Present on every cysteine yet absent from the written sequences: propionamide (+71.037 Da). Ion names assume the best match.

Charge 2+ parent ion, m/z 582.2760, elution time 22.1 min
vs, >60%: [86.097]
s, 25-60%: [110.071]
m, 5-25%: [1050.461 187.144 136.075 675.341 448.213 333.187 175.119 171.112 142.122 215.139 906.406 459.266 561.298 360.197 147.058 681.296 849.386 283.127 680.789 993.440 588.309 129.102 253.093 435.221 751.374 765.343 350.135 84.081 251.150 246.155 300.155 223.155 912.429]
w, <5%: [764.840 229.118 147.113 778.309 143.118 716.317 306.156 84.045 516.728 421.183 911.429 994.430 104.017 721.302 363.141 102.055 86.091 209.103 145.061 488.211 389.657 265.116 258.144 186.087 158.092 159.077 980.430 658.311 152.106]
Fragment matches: [(175.119, "y1"), (246.155, "y2"), (333.187, "y3"), (448.213, "y4"), (561.298, "y5"), (675.341, "y6"), (849.386, "y7"), (906.406, "y8"), (993.440, "y9"), (1050.461, "y10"), (171.112, "b2"), (258.144, "b3"), (158.092, "y1-17"), (658.311, "y6-17"), (516.728, "y10-18(2+)"), (143.118, "a2"), (145.061, "GS internal"), (159.077, "SA internal"), (229.118, "LD internal"), (86.097, "L/I immonium")]
Putative peptide: IGSGCNLDSAR [99%]
Monoisotopic mass: 1162.5401 Da; Backbone bonds with an ion: 10 of 10; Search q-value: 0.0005; Cleavage: one end was not made by the enzyme

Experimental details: The sample was taken from Homo sapiens. Sample details: material: brain tissue, Brodmann area 39; extract: sarkosyl-insoluble fraction; clinical group: progressive supranuclear palsy. For digestion, trypsin was used. Peptides were fragmented with HCD and the spectra were recorded on Q Exactive HF.